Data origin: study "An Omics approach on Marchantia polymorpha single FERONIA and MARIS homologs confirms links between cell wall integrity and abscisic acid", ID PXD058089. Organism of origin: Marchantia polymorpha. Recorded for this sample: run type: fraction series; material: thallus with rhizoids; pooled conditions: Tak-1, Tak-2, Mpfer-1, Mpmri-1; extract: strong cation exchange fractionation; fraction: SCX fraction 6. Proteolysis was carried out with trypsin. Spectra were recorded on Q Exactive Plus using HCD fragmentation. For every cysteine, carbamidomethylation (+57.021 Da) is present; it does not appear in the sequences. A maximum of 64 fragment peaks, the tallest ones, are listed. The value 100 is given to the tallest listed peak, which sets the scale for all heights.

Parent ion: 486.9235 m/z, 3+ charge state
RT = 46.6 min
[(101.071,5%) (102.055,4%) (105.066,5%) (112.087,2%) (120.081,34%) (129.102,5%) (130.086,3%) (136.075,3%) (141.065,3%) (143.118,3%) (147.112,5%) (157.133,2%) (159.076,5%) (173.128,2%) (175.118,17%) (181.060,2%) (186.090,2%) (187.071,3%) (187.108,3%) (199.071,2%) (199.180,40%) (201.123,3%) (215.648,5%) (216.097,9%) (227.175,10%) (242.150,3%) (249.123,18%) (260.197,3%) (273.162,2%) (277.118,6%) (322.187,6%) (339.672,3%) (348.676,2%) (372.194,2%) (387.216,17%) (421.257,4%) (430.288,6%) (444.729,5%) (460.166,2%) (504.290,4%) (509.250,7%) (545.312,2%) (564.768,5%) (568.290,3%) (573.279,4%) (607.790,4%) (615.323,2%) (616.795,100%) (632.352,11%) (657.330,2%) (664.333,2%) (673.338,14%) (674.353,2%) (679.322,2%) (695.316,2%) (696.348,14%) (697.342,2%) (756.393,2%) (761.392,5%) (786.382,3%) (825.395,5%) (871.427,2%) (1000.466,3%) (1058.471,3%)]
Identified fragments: 101.071 is immonium Q | 102.055 is immonium E | 112.087 is immonium R-NH3 | 173.128 is internal IS-CO | 175.118 is y1 | 199.180 is a2 | 201.123 is internal IS | 215.648 is y3²⁺ | 216.097 is internal SQ | 227.175 is b2 | 273.162 is y4²⁺ | 387.216 is y6²⁺ | 430.288 is y3 | 444.729 is y7²⁺ | 460.166 is internal SQED | 509.250 is y8²⁺ | 545.312 is y4 | 564.768 is y9-NH3²⁺ | 573.279 is y9²⁺ | 607.790 is y10-H2O²⁺ | 616.795 is y10²⁺ | 657.330 is y5-NH3 | 664.333 is y11-H2O²⁺ | 673.338 is y11²⁺ | 674.353 is y5 | 756.393 is y6-NH3 | 871.427 is y7-NH3 | 1000.466 is y8-NH3
Putative peptide: LISQEDVEDVRR
Probability: 0.99
Modifications: none; Mass error: +0.9 ppm; From protein: non-specific serine/threonine protein kinase (AXG93_3960s1100, A0A176VIS6); Precursor neutral mass: 1457.749 Da; Order not fixed by the main ion series: V10-R11
Probably co-isolated: FEQM(ox)VFR (2+, m/z 486.73): 277.118 is b2 | 322.187 is y2 | 421.257 is y3 | 568.290 is y4 | 696.348 is y5 | 825.395 is y6